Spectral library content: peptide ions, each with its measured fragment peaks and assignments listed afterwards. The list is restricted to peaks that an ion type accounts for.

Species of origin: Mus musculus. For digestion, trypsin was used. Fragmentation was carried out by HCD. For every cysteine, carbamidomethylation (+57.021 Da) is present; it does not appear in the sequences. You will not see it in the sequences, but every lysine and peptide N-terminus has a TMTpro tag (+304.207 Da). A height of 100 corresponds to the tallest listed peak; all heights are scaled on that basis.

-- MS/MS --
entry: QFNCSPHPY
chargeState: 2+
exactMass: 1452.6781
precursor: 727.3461
• 120.081: 6 imm. F
• 207.124: 50 int. PH-CO
• 235.119: 28 int. PH
• 262.119: 6 int. FN
• 279.134: 80 y2
• 305.215: 6 tag ion
• 398.181: 5 y3-H2O
• 405.279: 4 a1
• 416.193: 5 y3
• 433.273: 29 b1
• 513.245: 9 y4
• 579.768: 3 b7-NH3(2+)
• 580.341: 13 b2
• 588.283: 55 b7(2+)
• 636.809: 3 b8(2+)
• 694.384: 26 b3
• 718.342: 3 precursor-H2O(2+)
• 718.833: 5 precursor-NH3(2+)
• 826.419: 8 a4
• 854.414: 21 b4
• 874.351: 3 y7
• 913.451: 14 a5
• 923.437: 24 b5-H2O
• 924.421: 4 b5-NH3
• 941.446: 100 b5
• 1021.421: 7 y8
• 1038.495: 3 b6
• 1147.562: 14 a7
• 1175.557: 38 b7
ID confidence: secure, 99%

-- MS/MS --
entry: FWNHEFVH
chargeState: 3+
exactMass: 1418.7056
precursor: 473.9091
• 120.081: 11 imm. F
• 156.077: 100 y1
• 159.092: 23 imm. W
• 255.145: 6 y2
• 267.109: 5 int. HE
• 305.214: 7 tag ion
• 334.661: 10 y5(2+)
• 396.167: 4 int. HEF-H2O
• 402.214: 6 y3
• 414.177: 4 int. HEF
• 424.288: 6 a1
• 436.723: 6 b4-NH3(2+)
• 445.236: 14 b4(2+)
• 452.283: 27 b1
• 468.234: 12 precursor-NH3(3+)
• 501.244: 12 b5-NH3(2+)
• 509.757: 31 b5(2+)
• 513.246: 9 y4-H2O
• 531.256: 7 y4
• 574.778: 7 b6-NH3(2+)
• 583.291: 11 b6(2+)
• 610.368: 3 a2
• 632.826: 3 b7(2+)
• 638.361: 9 b2
• 668.315: 6 y5
• 724.410: 3 a3
• 752.405: 32 b3
• 782.359: 3 y6
ID confidence: secure, 99%